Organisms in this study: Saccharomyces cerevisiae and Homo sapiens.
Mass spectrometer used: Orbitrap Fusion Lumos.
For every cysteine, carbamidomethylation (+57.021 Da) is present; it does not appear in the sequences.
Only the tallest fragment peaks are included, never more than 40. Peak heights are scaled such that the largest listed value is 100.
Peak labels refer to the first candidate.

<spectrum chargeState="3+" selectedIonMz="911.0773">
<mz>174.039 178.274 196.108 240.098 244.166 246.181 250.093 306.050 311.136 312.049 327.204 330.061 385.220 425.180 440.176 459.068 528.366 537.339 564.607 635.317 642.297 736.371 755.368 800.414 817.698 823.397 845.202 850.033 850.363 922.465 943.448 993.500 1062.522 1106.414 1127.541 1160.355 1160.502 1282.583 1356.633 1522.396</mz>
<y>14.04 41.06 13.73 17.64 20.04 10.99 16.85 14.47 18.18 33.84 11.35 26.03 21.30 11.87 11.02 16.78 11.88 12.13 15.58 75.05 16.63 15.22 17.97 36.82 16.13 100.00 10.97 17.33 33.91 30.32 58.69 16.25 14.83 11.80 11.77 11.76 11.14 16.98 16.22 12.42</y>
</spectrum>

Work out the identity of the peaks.
y2 at 244.166, y3-H3PO4 at 327.204, b3 at 385.220, y3 at 425.180, y5-H3PO4 at 537.339, y5 at 635.317, y6 at 736.371, b7 at 755.368, y7 at 823.397, y8 at 922.465, b9 at 943.448, y9 at 993.500, y10-H3PO4 at 1062.522, b11 at 1127.541, y10 at 1160.502, b14 at 1356.633

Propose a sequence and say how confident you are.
{"KQQPTGDSTPSGTATNS[Phospho]AVSTPLT[Phospho]PK": 0.95}

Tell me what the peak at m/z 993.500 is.
The identity of the m/z 993.500 peak is y9: the last 9 residues (AVSTPLTPK), charge 1+.

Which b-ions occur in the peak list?
b3, b7, b9, b11 and b14.

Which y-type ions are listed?
y2, y3, y5, y6, y7, y8, y9 and y10.

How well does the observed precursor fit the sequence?
Since the calculated m/z is 911.0790, the error works out to -1.8 ppm.